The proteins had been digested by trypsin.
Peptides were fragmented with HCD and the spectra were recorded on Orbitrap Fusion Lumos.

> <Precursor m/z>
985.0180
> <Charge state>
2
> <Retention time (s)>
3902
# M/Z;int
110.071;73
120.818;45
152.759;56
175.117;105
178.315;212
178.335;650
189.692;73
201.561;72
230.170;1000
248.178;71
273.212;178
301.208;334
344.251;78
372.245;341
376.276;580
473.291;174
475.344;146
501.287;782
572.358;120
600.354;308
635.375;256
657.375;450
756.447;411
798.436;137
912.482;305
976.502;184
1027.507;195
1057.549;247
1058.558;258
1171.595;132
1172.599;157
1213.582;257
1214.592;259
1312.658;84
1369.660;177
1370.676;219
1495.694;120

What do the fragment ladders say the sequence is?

The 2+ precursor at m/z 985.0180 corresponds to a neutral mass of 1968.021 Da.

Stepping through the y ions from the C-terminus, beginning from water plus a proton (19.018):
y1 376.276: +357.258 = K(+229.16)
y2 475.344: +99.068 = V
y3 635.375: +160.031 = C(+57.02)
y4 798.436: +163.061 = Y
y5 912.482: +114.046 = N
y6 1027.507: +115.025 = D
y7 1213.582: +186.075 = W
y8 1312.658: +99.076 = V
Going from the last y ion to the whole peptide (MH+): 656.37 = a gap (residues unknown)

For the b series, read from the N-terminus and start from a proton (1.007):
b1 301.208: +300.201 = A with the terminal +229.16
b2 372.245: +71.037 = A
b3 501.287: +129.042 = E
b4 600.354: +99.067 = V
b5 657.375: +57.021 = G
b6 756.447: +99.072 = V
b8 1057.549: +301.102 = possibly D + W (order not shown)
b9 1171.595: +114.046 = N

The match is [TMT6plex]-AAEVGVWDNYC[Carbamidomethyl]VK[TMT6plex] (calculated mass 1968.018 Da).

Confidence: firm
Marked peaks: tag ion (230.170) | a1+ (273.212) | b1+ (301.208) | a2+ (344.251) | b2+ (372.245) | y1+ (376.276) | a3+ (473.291) | y2+ (475.344) | b3+ (501.287) | a4+ (572.358) | b4+ (600.354) | y3+ (635.375) | b5+ (657.375) | b6+ (756.447) | y4+ (798.436) | y5+ (912.482) | precursor-NH3++ (976.502) | y6+ (1027.507) | b8+ (1057.549) | b8+ isotope (1058.558) | b9+ (1171.595) | b9+ isotope (1172.599) | y7+ (1213.582) | y7+ isotope (1214.592) | y8+ (1312.658)